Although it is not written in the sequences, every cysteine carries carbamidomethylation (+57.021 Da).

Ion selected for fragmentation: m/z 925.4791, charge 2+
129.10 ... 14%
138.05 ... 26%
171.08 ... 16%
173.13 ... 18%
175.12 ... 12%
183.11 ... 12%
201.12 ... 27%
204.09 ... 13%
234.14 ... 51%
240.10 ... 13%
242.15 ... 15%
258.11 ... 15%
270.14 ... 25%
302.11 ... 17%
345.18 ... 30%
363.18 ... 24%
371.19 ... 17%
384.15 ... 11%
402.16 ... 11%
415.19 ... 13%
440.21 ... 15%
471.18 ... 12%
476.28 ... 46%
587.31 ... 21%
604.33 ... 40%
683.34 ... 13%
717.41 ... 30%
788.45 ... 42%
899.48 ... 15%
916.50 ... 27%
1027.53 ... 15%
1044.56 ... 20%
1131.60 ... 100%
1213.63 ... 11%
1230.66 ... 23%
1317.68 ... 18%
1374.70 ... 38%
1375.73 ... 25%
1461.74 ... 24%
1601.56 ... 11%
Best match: ISSTSGSVSQQALQLESK, 99%
Modifications: none; Elemental formula: C76H132N22O31; Precursor error: +0.4 ppm; Backbone bonds with an ion: 13 of 17; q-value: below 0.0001; Order not shown by the fragments: I1-S2, S3-T4, S5-G6, S17-K18
Matched peaks: 129.10: y(1)-H2O, 173.13: a(2), 183.11: b(2)-H2O, 201.12: b(2), 234.14: y(2), 242.15: internal-LQ, 270.14: b(3)-H2O, 345.18: y(3)-H2O, 363.18: y(3), 371.19: b(4)-H2O, 415.19: internal-SQQA, 476.28: y(4), 587.31: y(5)-NH3, 604.33: y(5), 717.41: y(6), 788.45: y(7), 899.48: y(8)-NH3, 916.50: y(8), 1027.53: y(9)-NH3, 1044.56: y(9), 1131.60: y(10), 1213.63: y(11)-NH3, 1230.66: y(11), 1317.68: y(12), 1374.70: b(14), 1461.74: y(14)

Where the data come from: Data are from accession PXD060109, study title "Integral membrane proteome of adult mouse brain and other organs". The analysed material came from Mus musculus. The sample: genotype: wild type; material: spleen; extract: integral membrane fraction (carbonate-extracted); time: adult. Digested with trypsin.